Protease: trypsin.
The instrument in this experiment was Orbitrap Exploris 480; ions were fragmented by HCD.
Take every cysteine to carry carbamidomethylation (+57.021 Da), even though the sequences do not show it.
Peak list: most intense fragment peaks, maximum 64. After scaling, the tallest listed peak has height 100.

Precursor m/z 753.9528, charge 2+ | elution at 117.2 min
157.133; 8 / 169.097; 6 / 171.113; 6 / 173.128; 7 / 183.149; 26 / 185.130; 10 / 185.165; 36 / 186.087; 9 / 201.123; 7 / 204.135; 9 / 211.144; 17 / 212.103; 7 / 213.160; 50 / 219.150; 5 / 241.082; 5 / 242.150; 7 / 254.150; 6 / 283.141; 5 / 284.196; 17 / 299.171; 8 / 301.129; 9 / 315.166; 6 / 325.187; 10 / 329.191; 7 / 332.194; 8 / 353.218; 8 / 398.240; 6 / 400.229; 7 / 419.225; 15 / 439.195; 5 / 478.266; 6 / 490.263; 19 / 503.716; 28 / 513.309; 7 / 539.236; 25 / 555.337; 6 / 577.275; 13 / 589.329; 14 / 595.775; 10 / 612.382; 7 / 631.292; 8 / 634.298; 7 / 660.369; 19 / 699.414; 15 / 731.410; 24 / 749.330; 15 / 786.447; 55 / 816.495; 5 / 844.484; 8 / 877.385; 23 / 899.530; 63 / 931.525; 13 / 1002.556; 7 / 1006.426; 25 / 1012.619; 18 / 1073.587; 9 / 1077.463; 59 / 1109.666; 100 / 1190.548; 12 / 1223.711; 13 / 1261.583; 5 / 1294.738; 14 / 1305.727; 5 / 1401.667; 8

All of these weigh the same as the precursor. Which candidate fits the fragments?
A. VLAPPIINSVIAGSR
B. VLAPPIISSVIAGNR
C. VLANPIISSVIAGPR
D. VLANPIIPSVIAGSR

Result: C, VLANPIISSVIAGPR.

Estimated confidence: 99%
Ion assignments: IS-CO internal 173.128; PI-CO internal 183.149; a2 185.165; AN internal 186.087; IS internal 201.123; PI internal 211.144; NP internal 212.103; b2 213.160; IAG internal 242.150; ANP internal 283.141; b3 284.196; LAN internal 299.171; NPI internal 325.187; y3 329.191; b4 398.240; y4 400.229; b5-NH3 478.266; y5 513.309; y11 2+ 555.337; y6 612.382; y7 699.414; y8 786.447; y9 899.530; y10 1012.619; y11 1109.666; y12 1223.711; y13 1294.738